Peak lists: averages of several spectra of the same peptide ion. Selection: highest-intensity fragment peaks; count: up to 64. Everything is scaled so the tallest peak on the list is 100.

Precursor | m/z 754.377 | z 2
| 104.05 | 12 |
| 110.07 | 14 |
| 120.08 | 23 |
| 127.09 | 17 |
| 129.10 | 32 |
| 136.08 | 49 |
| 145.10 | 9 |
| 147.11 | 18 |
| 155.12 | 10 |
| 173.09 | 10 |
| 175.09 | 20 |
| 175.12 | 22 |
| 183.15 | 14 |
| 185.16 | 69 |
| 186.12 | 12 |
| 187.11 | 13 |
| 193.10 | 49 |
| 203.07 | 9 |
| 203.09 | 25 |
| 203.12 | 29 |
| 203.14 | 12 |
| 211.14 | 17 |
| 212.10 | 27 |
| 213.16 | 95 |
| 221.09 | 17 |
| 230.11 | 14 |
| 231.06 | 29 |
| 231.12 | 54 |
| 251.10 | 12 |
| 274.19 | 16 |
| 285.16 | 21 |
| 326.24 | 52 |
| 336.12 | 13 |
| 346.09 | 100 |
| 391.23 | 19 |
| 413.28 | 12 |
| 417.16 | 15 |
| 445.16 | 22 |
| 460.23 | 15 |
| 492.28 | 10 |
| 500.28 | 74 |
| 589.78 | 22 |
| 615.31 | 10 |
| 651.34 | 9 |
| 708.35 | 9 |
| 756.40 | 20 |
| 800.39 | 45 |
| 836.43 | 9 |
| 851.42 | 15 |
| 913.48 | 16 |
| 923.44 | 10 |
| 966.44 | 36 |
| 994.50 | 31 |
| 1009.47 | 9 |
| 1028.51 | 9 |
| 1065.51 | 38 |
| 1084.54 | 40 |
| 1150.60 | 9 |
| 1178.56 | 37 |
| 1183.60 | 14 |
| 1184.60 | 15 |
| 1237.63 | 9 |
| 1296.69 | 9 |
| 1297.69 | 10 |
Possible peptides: {"VMVPSASQFTPMGR": "90%"}
Elemental formula: C65H106N18O19S2 | Calculated monoisotopic mass: 1506.7323 Da | Share of listed intensity explained: 18% | Residues whose order the peaks leave open: V1-M2, P4-A6, S7-Q8, F9-T10, P11-G13
Fragment annotation:
175.12: y1
460.23: y4
708.35: y6
923.44: y8
1178.56: y11
589.78: y11^2
231.12: b2
800.39: b8
203.12: a2
104.05: imm M
120.08: imm F

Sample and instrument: Sample origin: Escherichia coli. The technique used to fragment the peptides was HCD.